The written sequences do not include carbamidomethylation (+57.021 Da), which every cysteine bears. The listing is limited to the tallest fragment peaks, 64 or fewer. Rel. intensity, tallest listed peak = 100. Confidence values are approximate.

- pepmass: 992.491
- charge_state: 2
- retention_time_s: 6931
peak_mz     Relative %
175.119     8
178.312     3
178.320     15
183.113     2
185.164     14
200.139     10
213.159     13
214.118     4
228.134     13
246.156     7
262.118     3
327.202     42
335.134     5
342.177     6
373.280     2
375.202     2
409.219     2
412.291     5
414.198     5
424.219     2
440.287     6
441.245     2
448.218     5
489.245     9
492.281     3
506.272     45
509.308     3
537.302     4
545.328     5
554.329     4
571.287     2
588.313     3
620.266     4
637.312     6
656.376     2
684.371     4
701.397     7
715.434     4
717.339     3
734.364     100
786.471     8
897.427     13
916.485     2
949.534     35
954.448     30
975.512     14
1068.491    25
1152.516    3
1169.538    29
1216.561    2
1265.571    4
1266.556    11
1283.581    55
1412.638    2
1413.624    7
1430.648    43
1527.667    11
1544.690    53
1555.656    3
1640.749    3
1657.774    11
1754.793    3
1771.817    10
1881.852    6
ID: IVNLNFNTNGYPMPYAR (99%)
Elemental formula: C90H134N24O25S
Calculated monoisotopic mass: 1982.9673 Da
Bonds covered: 15 of 16
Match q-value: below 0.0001
Precursor neutral mass: 1982.967 Da
Order taken from the database: I1-V2
Peak annotations: y6 (734.364) | y11 (1283.581) | y13 (1544.690) | y4 (506.272) | y12 (1430.648) | b3 (327.202) | y8 (954.448) | y10 (1169.538) | y9 (1068.491) | a2 (185.164) | y7 (897.427) | NL internal (228.134) | b2 (213.159) | y13-NH3 (1527.667) | y14 (1657.774) | y11-NH3 (1266.556) | y15 (1771.817) | NL-CO internal (200.139) | y4-NH3 (489.245) | y1 (175.119) | y2 (246.156) | y12-NH3 (1413.624) | b6 (701.397) | NLN internal (342.177) | b4 (440.287) | y5 (637.312) | a4 (412.291) | NGY internal (335.134) | b5 (554.329) | b5-NH3 (537.302) | b6-NH3 (684.371) | VN internal (214.118) | y11-H2O (1265.571) | y10-NH3 (1152.516) | y15-NH3 (1754.793) | y6-NH3 (717.339) | y14-NH3 (1640.749) | NF internal (262.118) | y12-H2O (1412.638) | y3 (409.219) | VNLN internal (441.245) | b8 (916.485) | LNF internal (375.202)

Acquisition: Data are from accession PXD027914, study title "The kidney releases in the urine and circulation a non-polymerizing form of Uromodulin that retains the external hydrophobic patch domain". Conditions of this sample: organism: Homo sapiens; method: Orbitrap Fusion Lumos, trypsin digest, EThcD. Proteolysis was carried out with trypsin. Fragmentation was done with HCD.